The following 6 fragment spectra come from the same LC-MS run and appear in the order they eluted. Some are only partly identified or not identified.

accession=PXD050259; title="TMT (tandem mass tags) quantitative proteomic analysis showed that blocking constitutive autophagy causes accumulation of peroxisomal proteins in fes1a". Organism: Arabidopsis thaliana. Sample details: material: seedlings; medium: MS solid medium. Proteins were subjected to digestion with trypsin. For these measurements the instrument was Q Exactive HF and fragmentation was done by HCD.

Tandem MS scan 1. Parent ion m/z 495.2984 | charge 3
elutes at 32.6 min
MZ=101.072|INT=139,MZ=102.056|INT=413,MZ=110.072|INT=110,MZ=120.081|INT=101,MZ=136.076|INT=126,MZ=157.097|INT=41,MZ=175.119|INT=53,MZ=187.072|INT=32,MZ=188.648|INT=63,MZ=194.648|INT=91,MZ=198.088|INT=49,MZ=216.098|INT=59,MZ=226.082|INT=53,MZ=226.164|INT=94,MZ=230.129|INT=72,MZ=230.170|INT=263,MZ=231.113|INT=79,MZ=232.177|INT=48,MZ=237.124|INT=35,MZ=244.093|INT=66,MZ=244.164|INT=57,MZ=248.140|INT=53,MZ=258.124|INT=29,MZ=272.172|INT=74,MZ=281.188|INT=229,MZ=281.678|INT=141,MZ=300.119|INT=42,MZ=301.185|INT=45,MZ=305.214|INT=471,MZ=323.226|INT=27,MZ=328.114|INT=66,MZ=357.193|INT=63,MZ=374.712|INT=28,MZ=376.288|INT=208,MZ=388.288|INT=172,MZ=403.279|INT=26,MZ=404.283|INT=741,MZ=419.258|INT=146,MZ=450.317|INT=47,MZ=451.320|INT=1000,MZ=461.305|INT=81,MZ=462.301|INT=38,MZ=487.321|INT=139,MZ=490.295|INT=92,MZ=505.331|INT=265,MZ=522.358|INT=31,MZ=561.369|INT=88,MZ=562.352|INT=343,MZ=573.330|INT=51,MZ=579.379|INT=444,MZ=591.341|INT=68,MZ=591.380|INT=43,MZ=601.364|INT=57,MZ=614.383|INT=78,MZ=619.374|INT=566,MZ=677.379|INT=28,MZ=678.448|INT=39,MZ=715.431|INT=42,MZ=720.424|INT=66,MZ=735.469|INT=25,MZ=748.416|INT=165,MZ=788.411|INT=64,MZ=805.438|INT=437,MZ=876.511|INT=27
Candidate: (tmtpro)-VTNEGVQK(tmtpro) with an M+1 precursor
Estimated confidence: 99%
Peak annotations:
MZ=101.072|INT=139 <immonium Q>,MZ=102.056|INT=413 <immonium E>,MZ=110.072|INT=110 <?>,MZ=120.081|INT=101 <?>,MZ=136.076|INT=126 <?>,MZ=157.097|INT=41 <int. GV>,MZ=175.119|INT=53 <?>,MZ=187.072|INT=32 <int. EG>,MZ=188.648|INT=63 <?>,MZ=194.648|INT=91 <?>,MZ=198.088|INT=49 <int. TN-H2O>,MZ=216.098|INT=59 <int. TN>,MZ=226.082|INT=53 <int. NE-H2O>,MZ=226.164|INT=94 <y1++>,MZ=230.129|INT=72 <?>,MZ=230.170|INT=263 <?>,MZ=231.113|INT=79 <?>,MZ=232.177|INT=48 <?>,MZ=237.124|INT=35 <?>,MZ=244.093|INT=66 <int. NE>,MZ=244.164|INT=57 <?>,MZ=248.140|INT=53 <?>,MZ=258.124|INT=29 <?>,MZ=272.172|INT=74 <?>,MZ=281.188|INT=229 <?>,MZ=281.678|INT=141 <y2-NH3++>,MZ=300.119|INT=42 <?>,MZ=301.185|INT=45 <?>,MZ=305.214|INT=471 <intact tag>,MZ=323.226|INT=27 <?>,MZ=328.114|INT=66 <?>,MZ=357.193|INT=63 <?>,MZ=374.712|INT=28 <?>,MZ=376.288|INT=208 <a1>,MZ=388.288|INT=172 <?>,MZ=403.279|INT=26 <?>,MZ=404.283|INT=741 <b1>,MZ=419.258|INT=146 <?>,MZ=450.317|INT=47 <?>,MZ=451.320|INT=1000 <y1>,MZ=461.305|INT=81 <?>,MZ=462.301|INT=38 <?>,MZ=487.321|INT=139 <b2-H2O>,MZ=490.295|INT=92 <?>,MZ=505.331|INT=265 <b2>,MZ=522.358|INT=31 <?>,MZ=561.369|INT=88 <y2-H2O>,MZ=562.352|INT=343 <y2-NH3>,MZ=573.330|INT=51 <?>,MZ=579.379|INT=444 <y2>,MZ=591.341|INT=68 <?>,MZ=591.380|INT=43 <a3>,MZ=601.364|INT=57 <b3-H2O>,MZ=614.383|INT=78 <?>,MZ=619.374|INT=566 <b3>,MZ=677.379|INT=28 <?>,MZ=678.448|INT=39 <y3>,MZ=715.431|INT=42 <?>,MZ=720.424|INT=66 <a4>,MZ=735.469|INT=25 <y4>,MZ=748.416|INT=165 <b4>,MZ=788.411|INT=64 <b5-NH3>,MZ=805.438|INT=437 <b5>,MZ=876.511|INT=27 <?>

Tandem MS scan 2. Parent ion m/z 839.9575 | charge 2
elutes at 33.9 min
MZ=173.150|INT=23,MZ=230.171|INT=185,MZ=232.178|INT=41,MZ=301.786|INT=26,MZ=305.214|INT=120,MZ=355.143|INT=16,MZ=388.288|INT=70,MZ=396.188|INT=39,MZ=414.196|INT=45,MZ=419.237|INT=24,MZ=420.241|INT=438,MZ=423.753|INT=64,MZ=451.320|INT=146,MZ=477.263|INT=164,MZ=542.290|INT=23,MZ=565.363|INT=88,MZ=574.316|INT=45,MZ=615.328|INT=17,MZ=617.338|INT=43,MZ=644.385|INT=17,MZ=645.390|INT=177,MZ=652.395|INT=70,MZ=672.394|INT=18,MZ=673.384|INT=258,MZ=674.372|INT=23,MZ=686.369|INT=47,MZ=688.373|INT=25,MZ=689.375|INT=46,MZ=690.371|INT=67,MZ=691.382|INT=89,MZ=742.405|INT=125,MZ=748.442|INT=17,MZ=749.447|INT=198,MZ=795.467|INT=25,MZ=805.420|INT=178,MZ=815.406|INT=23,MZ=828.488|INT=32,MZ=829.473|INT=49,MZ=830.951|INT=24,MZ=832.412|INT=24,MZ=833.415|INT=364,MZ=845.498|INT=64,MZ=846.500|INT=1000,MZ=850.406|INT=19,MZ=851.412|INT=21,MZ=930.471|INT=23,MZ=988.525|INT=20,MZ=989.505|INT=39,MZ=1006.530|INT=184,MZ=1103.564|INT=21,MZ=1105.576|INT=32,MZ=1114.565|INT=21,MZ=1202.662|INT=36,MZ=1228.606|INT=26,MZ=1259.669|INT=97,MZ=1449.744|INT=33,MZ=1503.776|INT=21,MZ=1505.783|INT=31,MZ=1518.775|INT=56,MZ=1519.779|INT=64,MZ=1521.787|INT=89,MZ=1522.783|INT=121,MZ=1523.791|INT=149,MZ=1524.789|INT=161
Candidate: (tmtpro)-DGPVC(cam)PPSNK(tmtpro)
Estimated confidence: 99%
Peak annotations:
MZ=173.150|INT=23 <?>,MZ=230.171|INT=185 <?>,MZ=232.178|INT=41 <?>,MZ=301.786|INT=26 <?>,MZ=305.214|INT=120 <intact tag>,MZ=355.143|INT=16 <int. C(cam)PP>,MZ=388.288|INT=70 <?>,MZ=396.188|INT=39 <int. PPSN>,MZ=414.196|INT=45 <?>,MZ=419.237|INT=24 <?>,MZ=420.241|INT=438 <b1>,MZ=423.753|INT=64 <y5++>,MZ=451.320|INT=146 <y1>,MZ=477.263|INT=164 <b2>,MZ=542.290|INT=23 <?>,MZ=565.363|INT=88 <y2>,MZ=574.316|INT=45 <b3>,MZ=615.328|INT=17 <?>,MZ=617.338|INT=43 <?>,MZ=644.385|INT=17 <?>,MZ=645.390|INT=177 <a4>,MZ=652.395|INT=70 <y3>,MZ=672.394|INT=18 <?>,MZ=673.384|INT=258 <b4>,MZ=674.372|INT=23 <?>,MZ=686.369|INT=47 <?>,MZ=688.373|INT=25 <?>,MZ=689.375|INT=46 <?>,MZ=690.371|INT=67 <?>,MZ=691.382|INT=89 <?>,MZ=742.405|INT=125 <?>,MZ=748.442|INT=17 <?>,MZ=749.447|INT=198 <y4>,MZ=795.467|INT=25 <?>,MZ=805.420|INT=178 <a5>,MZ=815.406|INT=23 <b5-H2O>,MZ=828.488|INT=32 <y5-H2O>,MZ=829.473|INT=49 <y5-NH3>,MZ=830.951|INT=24 <prec-H2O++>,MZ=832.412|INT=24 <?>,MZ=833.415|INT=364 <b5>,MZ=845.498|INT=64 <?>,MZ=846.500|INT=1000 <y5>,MZ=850.406|INT=19 <?>,MZ=851.412|INT=21 <?>,MZ=930.471|INT=23 <b6>,MZ=988.525|INT=20 <y6-H2O>,MZ=989.505|INT=39 <y6-NH3>,MZ=1006.530|INT=184 <y6>,MZ=1103.564|INT=21 <?>,MZ=1105.576|INT=32 <?>,MZ=1114.565|INT=21 <?>,MZ=1202.662|INT=36 <y8>,MZ=1228.606|INT=26 <b9>,MZ=1259.669|INT=97 <y9>,MZ=1449.744|INT=33 <?>,MZ=1503.776|INT=21 <?>,MZ=1505.783|INT=31 <?>,MZ=1518.775|INT=56 <?>,MZ=1519.779|INT=64 <?>,MZ=1521.787|INT=89 <?>,MZ=1522.783|INT=121 <?>,MZ=1523.791|INT=149 <?>,MZ=1524.789|INT=161 <?>

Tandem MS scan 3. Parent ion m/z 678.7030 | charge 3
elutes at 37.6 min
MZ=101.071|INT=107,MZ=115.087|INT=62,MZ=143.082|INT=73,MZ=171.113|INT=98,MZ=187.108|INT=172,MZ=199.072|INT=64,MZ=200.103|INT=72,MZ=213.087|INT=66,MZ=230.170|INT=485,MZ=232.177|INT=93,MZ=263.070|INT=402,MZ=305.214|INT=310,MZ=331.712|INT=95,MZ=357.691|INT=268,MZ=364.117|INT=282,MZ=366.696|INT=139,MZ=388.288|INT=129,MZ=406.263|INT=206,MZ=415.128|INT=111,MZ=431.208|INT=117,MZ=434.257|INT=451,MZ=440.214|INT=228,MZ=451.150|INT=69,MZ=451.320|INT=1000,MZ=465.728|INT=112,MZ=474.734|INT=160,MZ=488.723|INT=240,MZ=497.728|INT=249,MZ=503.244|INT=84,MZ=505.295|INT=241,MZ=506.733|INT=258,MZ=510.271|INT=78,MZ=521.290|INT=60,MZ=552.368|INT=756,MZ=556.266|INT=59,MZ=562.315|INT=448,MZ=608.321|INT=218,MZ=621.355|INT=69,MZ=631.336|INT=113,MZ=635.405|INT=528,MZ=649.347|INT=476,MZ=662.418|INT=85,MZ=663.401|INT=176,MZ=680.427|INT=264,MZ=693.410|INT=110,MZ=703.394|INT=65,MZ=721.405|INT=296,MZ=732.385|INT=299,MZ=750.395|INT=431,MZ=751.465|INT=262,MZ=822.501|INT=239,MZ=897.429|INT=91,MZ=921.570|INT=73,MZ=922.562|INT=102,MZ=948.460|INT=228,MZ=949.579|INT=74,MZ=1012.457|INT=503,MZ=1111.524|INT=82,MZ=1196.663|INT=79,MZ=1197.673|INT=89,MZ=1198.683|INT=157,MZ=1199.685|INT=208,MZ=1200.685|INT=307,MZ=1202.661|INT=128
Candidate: (tmtpro)-EAGSTM(ox)DVVAAQTK(tmtpro) with an M+2 precursor
Estimated confidence: 99%
Peak annotations:
MZ=101.071|INT=107 <immonium Q>,MZ=115.087|INT=62 <int. AA-CO>,MZ=143.082|INT=73 <int. AA>,MZ=171.113|INT=98 <int. VA>,MZ=187.108|INT=172 <?>,MZ=199.072|INT=64 <?>,MZ=200.103|INT=72 <int. AQ>,MZ=213.087|INT=66 <?>,MZ=230.170|INT=485 <?>,MZ=232.177|INT=93 <?>,MZ=263.070|INT=402 <int. M(ox)D>,MZ=305.214|INT=310 <intact tag>,MZ=331.712|INT=95 <y3-H2O++>,MZ=357.691|INT=268 <?>,MZ=364.117|INT=282 <int. TM(ox)D>,MZ=366.696|INT=139 <?>,MZ=388.288|INT=129 <?>,MZ=406.263|INT=206 <a1>,MZ=415.128|INT=111 <?>,MZ=431.208|INT=117 <?>,MZ=434.257|INT=451 <b1>,MZ=440.214|INT=228 <?>,MZ=451.150|INT=69 <int. STM(ox)D>,MZ=451.320|INT=1000 <y1>,MZ=465.728|INT=112 <?>,MZ=474.734|INT=160 <?>,MZ=488.723|INT=240 <?>,MZ=497.728|INT=249 <?>,MZ=503.244|INT=84 <?>,MZ=505.295|INT=241 <b2>,MZ=506.733|INT=258 <?>,MZ=510.271|INT=78 <?>,MZ=521.290|INT=60 <?>,MZ=552.368|INT=756 <y2>,MZ=556.266|INT=59 <?>,MZ=562.315|INT=448 <b3>,MZ=608.321|INT=218 <?>,MZ=621.355|INT=69 <a4>,MZ=631.336|INT=113 <b4-H2O>,MZ=635.405|INT=528 <?>,MZ=649.347|INT=476 <b4>,MZ=662.418|INT=85 <y3-H2O>,MZ=663.401|INT=176 <y3-NH3>,MZ=680.427|INT=264 <y3>,MZ=693.410|INT=110 <?>,MZ=703.394|INT=65 <?>,MZ=721.405|INT=296 <?>,MZ=732.385|INT=299 <b5-H2O>,MZ=750.395|INT=431 <b5>,MZ=751.465|INT=262 <y4>,MZ=822.501|INT=239 <y5>,MZ=897.429|INT=91 <b6>,MZ=921.570|INT=73 <y6>,MZ=922.562|INT=102 <?>,MZ=948.460|INT=228 <b7-CH4SO>,MZ=949.579|INT=74 <?>,MZ=1012.457|INT=503 <b7>,MZ=1111.524|INT=82 <b8>,MZ=1196.663|INT=79 <?>,MZ=1197.673|INT=89 <?>,MZ=1198.683|INT=157 <?>,MZ=1199.685|INT=208 <?>,MZ=1200.685|INT=307 <?>,MZ=1202.661|INT=128 <?>

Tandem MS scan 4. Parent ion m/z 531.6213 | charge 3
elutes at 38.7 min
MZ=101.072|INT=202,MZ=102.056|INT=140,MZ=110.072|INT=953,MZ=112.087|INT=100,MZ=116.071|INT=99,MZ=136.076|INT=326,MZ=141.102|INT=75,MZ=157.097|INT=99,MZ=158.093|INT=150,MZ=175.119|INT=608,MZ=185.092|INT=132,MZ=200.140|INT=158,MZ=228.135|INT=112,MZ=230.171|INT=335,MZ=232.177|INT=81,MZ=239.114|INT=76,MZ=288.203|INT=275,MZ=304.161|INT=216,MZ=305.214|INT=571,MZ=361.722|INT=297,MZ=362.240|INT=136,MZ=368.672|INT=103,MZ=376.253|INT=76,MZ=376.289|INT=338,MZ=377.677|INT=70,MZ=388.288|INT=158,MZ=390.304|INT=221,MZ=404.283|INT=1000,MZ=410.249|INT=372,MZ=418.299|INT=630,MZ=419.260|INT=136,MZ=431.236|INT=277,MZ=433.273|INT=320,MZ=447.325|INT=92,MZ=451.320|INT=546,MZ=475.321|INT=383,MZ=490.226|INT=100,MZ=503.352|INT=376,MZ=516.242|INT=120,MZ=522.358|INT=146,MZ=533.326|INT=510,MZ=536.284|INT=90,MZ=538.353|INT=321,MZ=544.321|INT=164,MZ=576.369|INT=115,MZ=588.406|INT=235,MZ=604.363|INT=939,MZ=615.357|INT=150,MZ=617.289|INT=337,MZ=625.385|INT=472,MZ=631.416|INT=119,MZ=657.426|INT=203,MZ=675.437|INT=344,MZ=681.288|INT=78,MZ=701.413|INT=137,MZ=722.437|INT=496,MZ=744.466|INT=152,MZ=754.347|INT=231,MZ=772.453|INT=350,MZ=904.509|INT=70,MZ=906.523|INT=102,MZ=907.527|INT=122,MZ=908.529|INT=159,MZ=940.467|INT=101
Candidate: (tmtpro)-GLLSVHTM(ox)EER with an M+1 precursor
Estimated confidence: 99%
Peak annotations:
MZ=101.072|INT=202 <?>,MZ=102.056|INT=140 <immonium E>,MZ=110.072|INT=953 <immonium H>,MZ=112.087|INT=100 <immonium R-NH3>,MZ=116.071|INT=99 <?>,MZ=136.076|INT=326 <?>,MZ=141.102|INT=75 <?>,MZ=157.097|INT=99 <?>,MZ=158.093|INT=150 <y1-NH3>,MZ=175.119|INT=608 <y1>,MZ=185.092|INT=132 <?>,MZ=200.140|INT=158 <?>,MZ=228.135|INT=112 <?>,MZ=230.171|INT=335 <?>,MZ=232.177|INT=81 <?>,MZ=239.114|INT=76 <?>,MZ=288.203|INT=275 <?>,MZ=304.161|INT=216 <y2>,MZ=305.214|INT=571 <intact tag>,MZ=361.722|INT=297 <?>,MZ=362.240|INT=136 <b1>,MZ=368.672|INT=103 <?>,MZ=376.253|INT=76 <?>,MZ=376.289|INT=338 <?>,MZ=377.677|INT=70 <?>,MZ=388.288|INT=158 <?>,MZ=390.304|INT=221 <?>,MZ=404.283|INT=1000 <?>,MZ=410.249|INT=372 <?>,MZ=418.299|INT=630 <?>,MZ=419.260|INT=136 <?>,MZ=431.236|INT=277 <?>,MZ=433.273|INT=320 <?>,MZ=447.325|INT=92 <a2>,MZ=451.320|INT=546 <?>,MZ=475.321|INT=383 <b2>,MZ=490.226|INT=100 <?>,MZ=503.352|INT=376 <?>,MZ=516.242|INT=120 <y4-CH4SO>,MZ=522.358|INT=146 <?>,MZ=533.326|INT=510 <?>,MZ=536.284|INT=90 <?>,MZ=538.353|INT=321 <?>,MZ=544.321|INT=164 <?>,MZ=576.369|INT=115 <?>,MZ=588.406|INT=235 <b3>,MZ=604.363|INT=939 <?>,MZ=615.357|INT=150 <?>,MZ=617.289|INT=337 <y5-CH4SO>,MZ=625.385|INT=472 <?>,MZ=631.416|INT=119 <?>,MZ=657.426|INT=203 <b4-H2O>,MZ=675.437|INT=344 <b4>,MZ=681.288|INT=78 <y5>,MZ=701.413|INT=137 <?>,MZ=722.437|INT=496 <?>,MZ=744.466|INT=152 <?>,MZ=754.347|INT=231 <y6-CH4SO>,MZ=772.453|INT=350 <?>,MZ=904.509|INT=70 <?>,MZ=906.523|INT=102 <?>,MZ=907.527|INT=122 <?>,MZ=908.529|INT=159 <?>,MZ=940.467|INT=101 <?>

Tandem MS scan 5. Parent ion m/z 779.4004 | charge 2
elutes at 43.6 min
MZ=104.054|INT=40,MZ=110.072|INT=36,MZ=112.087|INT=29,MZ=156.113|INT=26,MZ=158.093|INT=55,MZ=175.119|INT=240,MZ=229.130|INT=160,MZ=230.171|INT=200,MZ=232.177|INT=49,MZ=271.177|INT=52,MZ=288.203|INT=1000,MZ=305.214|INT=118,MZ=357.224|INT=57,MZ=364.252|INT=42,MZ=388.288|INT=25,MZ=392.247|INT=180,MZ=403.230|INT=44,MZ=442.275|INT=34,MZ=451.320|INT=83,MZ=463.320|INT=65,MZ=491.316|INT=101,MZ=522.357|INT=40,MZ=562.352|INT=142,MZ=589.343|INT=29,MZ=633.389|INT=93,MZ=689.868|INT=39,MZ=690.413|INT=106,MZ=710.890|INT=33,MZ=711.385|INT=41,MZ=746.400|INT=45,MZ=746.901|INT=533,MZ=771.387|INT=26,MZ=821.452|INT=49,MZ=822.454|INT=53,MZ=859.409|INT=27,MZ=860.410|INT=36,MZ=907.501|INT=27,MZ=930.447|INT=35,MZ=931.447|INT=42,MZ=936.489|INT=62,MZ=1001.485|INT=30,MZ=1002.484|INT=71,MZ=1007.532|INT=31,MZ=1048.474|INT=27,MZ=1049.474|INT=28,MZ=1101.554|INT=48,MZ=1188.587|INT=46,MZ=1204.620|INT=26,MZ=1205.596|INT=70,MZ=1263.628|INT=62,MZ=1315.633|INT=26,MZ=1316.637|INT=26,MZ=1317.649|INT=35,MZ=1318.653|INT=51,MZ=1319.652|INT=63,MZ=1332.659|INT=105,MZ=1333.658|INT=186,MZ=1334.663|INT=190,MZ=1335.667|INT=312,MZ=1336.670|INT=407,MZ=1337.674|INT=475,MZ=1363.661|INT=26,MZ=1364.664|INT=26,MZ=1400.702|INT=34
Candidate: (tmtpro)-SVAAGMNAM(ox)DLR with an M+2 precursor
Estimated confidence: 80%
Next best: (tmtpro)-SVAAGMN(deam)AM(ox)DLR with an M+1 precursor [10%]; (tmtpro)-SVAAGM(ox)NAMDLR with an M+2 precursor [5%]
Peak annotations (best match):
MZ=104.054|INT=40 <immonium M>,MZ=110.072|INT=36 <?>,MZ=112.087|INT=29 <immonium R-NH3>,MZ=156.113|INT=26 <?>,MZ=158.093|INT=55 <y1-NH3>,MZ=175.119|INT=240 <y1>,MZ=229.130|INT=160 <?>,MZ=230.171|INT=200 <?>,MZ=232.177|INT=49 <?>,MZ=271.177|INT=52 <y2-NH3>,MZ=288.203|INT=1000 <y2>,MZ=305.214|INT=118 <intact tag>,MZ=357.224|INT=57 <?>,MZ=364.252|INT=42 <a1>,MZ=388.288|INT=25 <?>,MZ=392.247|INT=180 <b1>,MZ=403.230|INT=44 <y3>,MZ=442.275|INT=34 <?>,MZ=451.320|INT=83 <?>,MZ=463.320|INT=65 <a2>,MZ=491.316|INT=101 <b2>,MZ=522.357|INT=40 <?>,MZ=562.352|INT=142 <b3>,MZ=589.343|INT=29 <?>,MZ=633.389|INT=93 <b4>,MZ=689.868|INT=39 <?>,MZ=690.413|INT=106 <b5>,MZ=710.890|INT=33 <?>,MZ=711.385|INT=41 <?>,MZ=746.400|INT=45 <prec-CH4SO++>,MZ=746.901|INT=533 <prec-CH4SO++ isotope>,MZ=771.387|INT=26 <?>,MZ=821.452|INT=49 <b6>,MZ=822.454|INT=53 <b6 isotope>,MZ=859.409|INT=27 <y8-CH4SO>,MZ=860.410|INT=36 <y8-CH4SO isotope>,MZ=907.501|INT=27 <?>,MZ=930.447|INT=35 <y9-CH4SO>,MZ=931.447|INT=42 <y9-CH4SO isotope>,MZ=936.489|INT=62 <?>,MZ=1001.485|INT=30 <y10-CH4SO>,MZ=1002.484|INT=71 <y10-CH4SO isotope>,MZ=1007.532|INT=31 <?>,MZ=1048.474|INT=27 <?>,MZ=1049.474|INT=28 <?>,MZ=1101.554|INT=48 <?>,MZ=1188.587|INT=46 <?>,MZ=1204.620|INT=26 <?>,MZ=1205.596|INT=70 <?>,MZ=1263.628|INT=62 <?>,MZ=1315.633|INT=26 <?>,MZ=1316.637|INT=26 <?>,MZ=1317.649|INT=35 <?>,MZ=1318.653|INT=51 <?>,MZ=1319.652|INT=63 <?>,MZ=1332.659|INT=105 <?>,MZ=1333.658|INT=186 <?>,MZ=1334.663|INT=190 <?>,MZ=1335.667|INT=312 <?>,MZ=1336.670|INT=407 <?>,MZ=1337.674|INT=475 <?>,MZ=1363.661|INT=26 <b11-H2O>,MZ=1364.664|INT=26 <b11-NH3>,MZ=1400.702|INT=34 <?>

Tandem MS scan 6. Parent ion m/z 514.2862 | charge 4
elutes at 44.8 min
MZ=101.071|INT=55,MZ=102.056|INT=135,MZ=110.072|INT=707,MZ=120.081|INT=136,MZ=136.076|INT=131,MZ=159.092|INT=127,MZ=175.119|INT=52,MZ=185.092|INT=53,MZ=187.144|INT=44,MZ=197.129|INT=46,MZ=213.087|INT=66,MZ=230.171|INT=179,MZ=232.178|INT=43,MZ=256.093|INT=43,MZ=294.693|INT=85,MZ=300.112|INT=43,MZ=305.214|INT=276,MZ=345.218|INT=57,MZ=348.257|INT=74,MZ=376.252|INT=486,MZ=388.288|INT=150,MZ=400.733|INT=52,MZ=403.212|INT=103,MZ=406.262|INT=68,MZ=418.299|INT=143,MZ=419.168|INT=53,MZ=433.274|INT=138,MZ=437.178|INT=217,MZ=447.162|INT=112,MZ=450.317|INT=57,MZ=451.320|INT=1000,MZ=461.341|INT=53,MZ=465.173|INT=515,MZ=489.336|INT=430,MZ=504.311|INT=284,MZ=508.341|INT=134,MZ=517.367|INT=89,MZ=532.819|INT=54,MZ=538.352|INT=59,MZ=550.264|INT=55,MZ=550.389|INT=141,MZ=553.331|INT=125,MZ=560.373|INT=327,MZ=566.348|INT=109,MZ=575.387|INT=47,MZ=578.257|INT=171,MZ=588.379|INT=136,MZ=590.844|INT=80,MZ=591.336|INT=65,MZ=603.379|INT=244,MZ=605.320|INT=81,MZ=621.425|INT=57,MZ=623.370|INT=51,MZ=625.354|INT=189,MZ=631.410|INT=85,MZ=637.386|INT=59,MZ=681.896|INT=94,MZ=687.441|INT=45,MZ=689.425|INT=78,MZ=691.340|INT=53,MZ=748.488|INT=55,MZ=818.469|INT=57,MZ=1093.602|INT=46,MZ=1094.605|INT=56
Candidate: (tmtpro)-AIAAC(cam)TETIETHK(tmtpro) with an M+1 precursor
Estimated confidence: 99%
Peak annotations:
MZ=101.071|INT=55 <?>,MZ=102.056|INT=135 <immonium E>,MZ=110.072|INT=707 <immonium H>,MZ=120.081|INT=136 <?>,MZ=136.076|INT=131 <?>,MZ=159.092|INT=127 <?>,MZ=175.119|INT=52 <?>,MZ=185.092|INT=53 <?>,MZ=187.144|INT=44 <?>,MZ=197.129|INT=46 <?>,MZ=213.087|INT=66 <?>,MZ=230.171|INT=179 <?>,MZ=232.178|INT=43 <?>,MZ=256.093|INT=43 <?>,MZ=294.693|INT=85 <y2++>,MZ=300.112|INT=43 <?>,MZ=305.214|INT=276 <intact tag>,MZ=345.218|INT=57 <y3++>,MZ=348.257|INT=74 <a1>,MZ=376.252|INT=486 <b1>,MZ=388.288|INT=150 <?>,MZ=400.733|INT=52 <y4-H2O++>,MZ=403.212|INT=103 <?>,MZ=406.262|INT=68 <?>,MZ=418.299|INT=143 <?>,MZ=419.168|INT=53 <?>,MZ=433.274|INT=138 <?>,MZ=437.178|INT=217 <?>,MZ=447.162|INT=112 <?>,MZ=450.317|INT=57 <?>,MZ=451.320|INT=1000 <y1>,MZ=461.341|INT=53 <a2>,MZ=465.173|INT=515 <?>,MZ=489.336|INT=430 <b2>,MZ=504.311|INT=284 <?>,MZ=508.341|INT=134 <?>,MZ=517.367|INT=89 <?>,MZ=532.819|INT=54 <?>,MZ=538.352|INT=59 <?>,MZ=550.264|INT=55 <?>,MZ=550.389|INT=141 <?>,MZ=553.331|INT=125 <?>,MZ=560.373|INT=327 <b3>,MZ=566.348|INT=109 <?>,MZ=575.387|INT=47 <?>,MZ=578.257|INT=171 <?>,MZ=588.379|INT=136 <y2>,MZ=590.844|INT=80 <?>,MZ=591.336|INT=65 <?>,MZ=603.379|INT=244 <?>,MZ=605.320|INT=81 <?>,MZ=621.425|INT=57 <?>,MZ=623.370|INT=51 <?>,MZ=625.354|INT=189 <?>,MZ=631.410|INT=85 <b4>,MZ=637.386|INT=59 <?>,MZ=681.896|INT=94 <?>,MZ=687.441|INT=45 <?>,MZ=689.425|INT=78 <y3>,MZ=691.340|INT=53 <?>,MZ=748.488|INT=55 <?>,MZ=818.469|INT=57 <y4>,MZ=1093.602|INT=46 <?>,MZ=1094.605|INT=56 <?>